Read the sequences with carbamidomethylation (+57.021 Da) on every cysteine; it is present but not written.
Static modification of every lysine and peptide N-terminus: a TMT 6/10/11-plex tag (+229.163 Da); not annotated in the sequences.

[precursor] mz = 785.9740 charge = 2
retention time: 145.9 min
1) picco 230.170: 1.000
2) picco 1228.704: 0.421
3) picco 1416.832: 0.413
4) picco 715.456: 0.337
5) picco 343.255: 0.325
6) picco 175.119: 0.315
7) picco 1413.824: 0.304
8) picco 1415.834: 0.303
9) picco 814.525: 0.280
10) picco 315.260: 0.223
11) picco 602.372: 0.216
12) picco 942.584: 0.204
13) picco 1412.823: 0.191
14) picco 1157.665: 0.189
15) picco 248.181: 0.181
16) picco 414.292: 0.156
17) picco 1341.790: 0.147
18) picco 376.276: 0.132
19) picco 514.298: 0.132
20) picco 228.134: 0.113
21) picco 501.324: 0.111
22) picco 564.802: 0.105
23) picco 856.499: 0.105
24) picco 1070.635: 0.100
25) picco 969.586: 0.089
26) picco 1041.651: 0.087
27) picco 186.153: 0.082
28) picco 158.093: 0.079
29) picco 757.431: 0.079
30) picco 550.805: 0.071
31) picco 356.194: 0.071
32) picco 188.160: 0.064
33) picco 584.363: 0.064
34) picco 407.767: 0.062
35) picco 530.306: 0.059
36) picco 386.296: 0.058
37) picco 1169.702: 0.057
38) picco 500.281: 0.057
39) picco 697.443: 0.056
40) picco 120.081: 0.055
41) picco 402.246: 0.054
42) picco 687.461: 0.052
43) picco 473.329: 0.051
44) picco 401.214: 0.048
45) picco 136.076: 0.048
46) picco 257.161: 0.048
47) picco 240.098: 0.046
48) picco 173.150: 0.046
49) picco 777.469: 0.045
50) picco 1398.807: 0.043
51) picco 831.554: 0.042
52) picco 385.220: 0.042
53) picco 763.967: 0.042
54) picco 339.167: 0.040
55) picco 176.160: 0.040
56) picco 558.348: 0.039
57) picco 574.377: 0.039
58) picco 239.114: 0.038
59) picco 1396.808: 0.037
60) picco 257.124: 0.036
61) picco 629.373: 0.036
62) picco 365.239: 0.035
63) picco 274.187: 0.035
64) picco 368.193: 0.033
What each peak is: y1 +R (175.119) | y2 +V (274.187) | y3 +Q (402.246) | y4 +Q (530.306) | y5 +V (629.373) | y6 +Q (757.431) | y7 +V (856.499) | y8 +L (969.586) | y9 +T (1070.635) | y10 +S (1157.665) | y11 +A (1228.704) | b1 +L (343.255) | b2 +A (414.292) | b3 +S (501.324) | b4 +T (602.372) | b5 +L (715.456) | b6 +V (814.525) | b7 +Q (942.584) | b8 +V (1041.651) | b9 +Q (1169.702) | y1-NH3 (158.093) | y2-NH3 (257.161) | y3-NH3 (385.220) | b4-H2O (584.363) | b5-H2O (697.443) | a1 (315.260) | a2 (386.296) | a3 (473.329) | a4 (574.377) | a5 (687.461) | prec-NH3²⁺ (777.469) | internal-VQ (228.134) | internal-QQ (257.124) | internal-QVQ (356.194) | cleaved tag (230.170)
Peptide call: LASTLVQVQQVR (99%)
Monoisotopic mass: 1569.9405 Da
Precursor error: -4.5 ppm
Explained intensity: 65%
Protein's organism: Homo sapiens
Residues the ladder does not order: none

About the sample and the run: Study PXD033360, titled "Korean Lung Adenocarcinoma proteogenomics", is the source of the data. Organism: Homo sapiens. Recorded for this sample: material: lung tissue; clinical group: never-smoker lung adenocarcinoma without EGFR or ALK alteration; extract: tryptic peptides, high-pH reversed-phase fraction, global proteome; fraction: 19. The protein sample was treated with trypsin for digestion. Instrument = Q Exactive; fragmentation = HCD.